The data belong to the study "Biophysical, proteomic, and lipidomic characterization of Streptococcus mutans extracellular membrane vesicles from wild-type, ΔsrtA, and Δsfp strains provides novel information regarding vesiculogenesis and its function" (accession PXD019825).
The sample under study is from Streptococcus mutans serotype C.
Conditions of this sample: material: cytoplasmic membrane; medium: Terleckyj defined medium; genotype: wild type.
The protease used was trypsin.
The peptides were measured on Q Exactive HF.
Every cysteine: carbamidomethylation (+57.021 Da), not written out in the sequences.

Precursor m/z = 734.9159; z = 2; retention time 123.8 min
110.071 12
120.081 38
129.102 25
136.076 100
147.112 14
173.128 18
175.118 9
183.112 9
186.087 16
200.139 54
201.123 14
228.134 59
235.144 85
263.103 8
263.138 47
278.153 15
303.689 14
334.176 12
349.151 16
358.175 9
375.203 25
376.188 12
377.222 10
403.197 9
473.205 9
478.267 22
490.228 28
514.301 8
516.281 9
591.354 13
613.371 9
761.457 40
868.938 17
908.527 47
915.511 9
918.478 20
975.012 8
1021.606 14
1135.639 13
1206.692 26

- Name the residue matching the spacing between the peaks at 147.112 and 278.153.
  The match is methionine (M): gap 131.041, residue mass 131.040.

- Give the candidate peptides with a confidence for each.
  VYANLFGLLTVMK [firm, 99%]

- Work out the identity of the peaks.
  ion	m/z
F immonium	120.081
y1-H2O	129.102
Y immonium	136.076
y1	147.112
int(TV-CO)	173.128
int(TV-H2O)	183.112
int(AN)	186.087
int(NL-CO)	200.139
int(TV)	201.123
int(NL)	228.134
a2	235.144
b2	263.138
y2	278.153
b3	334.176
int(YAN)	349.151
int(NLF)	375.203
y3	377.222
y4	478.267
y5	591.354
y7	761.457
y8	908.527
y9	1021.606
y11	1206.692

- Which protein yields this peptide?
  Argininosuccinate lyase (argH, Q8DVX5), residues 303 to 315.

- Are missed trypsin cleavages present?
  Zero.

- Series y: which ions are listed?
  y1, y2, y3, y4, y5, y7, y8, y9 and y11.